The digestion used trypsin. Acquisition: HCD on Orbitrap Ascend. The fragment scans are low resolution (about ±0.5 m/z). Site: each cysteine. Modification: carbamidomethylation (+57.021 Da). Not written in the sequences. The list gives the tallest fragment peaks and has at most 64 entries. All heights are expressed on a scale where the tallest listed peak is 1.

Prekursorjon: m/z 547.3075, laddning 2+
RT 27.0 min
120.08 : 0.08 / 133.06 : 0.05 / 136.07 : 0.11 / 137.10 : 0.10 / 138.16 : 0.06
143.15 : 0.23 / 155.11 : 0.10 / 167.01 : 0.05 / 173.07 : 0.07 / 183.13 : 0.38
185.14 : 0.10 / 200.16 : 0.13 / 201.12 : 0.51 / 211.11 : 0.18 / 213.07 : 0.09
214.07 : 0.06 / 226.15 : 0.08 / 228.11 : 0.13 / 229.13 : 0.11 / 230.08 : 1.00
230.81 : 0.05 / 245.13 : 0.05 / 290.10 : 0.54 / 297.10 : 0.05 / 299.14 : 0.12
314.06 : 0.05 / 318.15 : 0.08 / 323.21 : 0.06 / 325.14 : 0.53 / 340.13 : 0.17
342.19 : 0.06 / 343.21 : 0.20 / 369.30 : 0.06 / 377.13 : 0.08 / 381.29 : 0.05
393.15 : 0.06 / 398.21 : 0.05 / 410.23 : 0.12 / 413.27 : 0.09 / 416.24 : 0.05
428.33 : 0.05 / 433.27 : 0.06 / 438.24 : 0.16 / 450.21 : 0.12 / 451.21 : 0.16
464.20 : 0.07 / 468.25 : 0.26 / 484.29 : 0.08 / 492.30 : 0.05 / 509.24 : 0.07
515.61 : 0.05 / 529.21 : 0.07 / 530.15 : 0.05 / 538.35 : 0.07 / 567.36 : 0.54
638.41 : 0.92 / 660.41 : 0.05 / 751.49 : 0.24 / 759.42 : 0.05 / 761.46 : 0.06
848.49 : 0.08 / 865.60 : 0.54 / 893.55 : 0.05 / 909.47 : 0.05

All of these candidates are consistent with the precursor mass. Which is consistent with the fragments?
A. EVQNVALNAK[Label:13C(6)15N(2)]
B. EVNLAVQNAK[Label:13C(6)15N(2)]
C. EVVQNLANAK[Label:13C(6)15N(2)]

EVNLAVQNAK[Label:13C(6)15N(2)] (B).

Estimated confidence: 99%
Labelled peaks: 638.41 (y(6)) | 865.60 (y(8)) | 567.36 (y(5)) | 325.14 (b(3)-H2O) | 201.12 (a(2)) | 468.25 (y(4)) | 751.49 (y(7)) | 343.21 (b(3)) | 211.11 (b(2)-H2O) | 340.13 (y(3)) | 451.21 (y(4)-NH3) | 438.24 (b(4)-H2O) | 450.21 (y(4)-H2O) | 229.13 (b(2)) | 155.11 (y(1)) | 848.49 (y(8)-NH3) | 226.15 (y(2)) | 538.35 (prec-H2O 2+) | 509.24 (b(5)-H2O) | 433.27 (y(8) 2+) | 323.21 (y(3)-NH3) | 428.33 (a(4))